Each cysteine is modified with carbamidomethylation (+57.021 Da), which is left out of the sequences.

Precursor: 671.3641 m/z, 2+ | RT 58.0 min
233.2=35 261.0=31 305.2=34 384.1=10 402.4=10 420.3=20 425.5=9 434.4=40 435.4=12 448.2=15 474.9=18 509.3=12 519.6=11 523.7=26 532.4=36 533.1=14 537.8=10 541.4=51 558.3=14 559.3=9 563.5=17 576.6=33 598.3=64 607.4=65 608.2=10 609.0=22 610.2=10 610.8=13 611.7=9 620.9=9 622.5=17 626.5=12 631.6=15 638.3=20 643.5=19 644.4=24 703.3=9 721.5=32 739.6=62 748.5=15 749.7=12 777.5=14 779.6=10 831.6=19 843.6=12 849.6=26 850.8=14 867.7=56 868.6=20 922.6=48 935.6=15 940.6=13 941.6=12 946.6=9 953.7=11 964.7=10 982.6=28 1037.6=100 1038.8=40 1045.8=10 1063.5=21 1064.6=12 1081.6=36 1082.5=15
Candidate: FIVDKYRDGTK 0.99
Elemental formula: C61H96N16O18
Calculated mass: 1340.7089 Da
Precursor mass error: +3.6 ppm
Protein: 2',3'-cyclic-nucleotide 3'-phosphodiesterase (CNP, P06623)
Position in protein: 49-59
Order not fixed by the main ion series: F1-I2, G9-K11
Fragment annotation:
305.2 y3
420.3 y4
576.6 y5
739.6 y6
867.7 y7
434.4 y7^2
982.6 y8
1081.6 y9
541.4 y9^2
261.0 b2
922.6 b7
1037.6 b8
402.4 y4-H2O
849.6 y7-H2O
748.5 b6-H2O
233.2 a2
598.3 y10^2 or b10^2
868.6 y7 13C
1038.8 b8 13C
1082.5 y9 13C

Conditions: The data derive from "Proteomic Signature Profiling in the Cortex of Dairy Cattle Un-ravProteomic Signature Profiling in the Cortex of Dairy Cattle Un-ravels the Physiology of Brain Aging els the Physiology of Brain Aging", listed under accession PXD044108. Source organism: Bos taurus. Conditions of this sample: material: brain cortex; health: healthy; treatment: adult (7-12 years). Protease for the digest: trypsin. The instrument in this experiment was LTQ Orbitrap; ions were fragmented by CID. Fragments were measured at unit resolution, so match them within 0.5 m/z.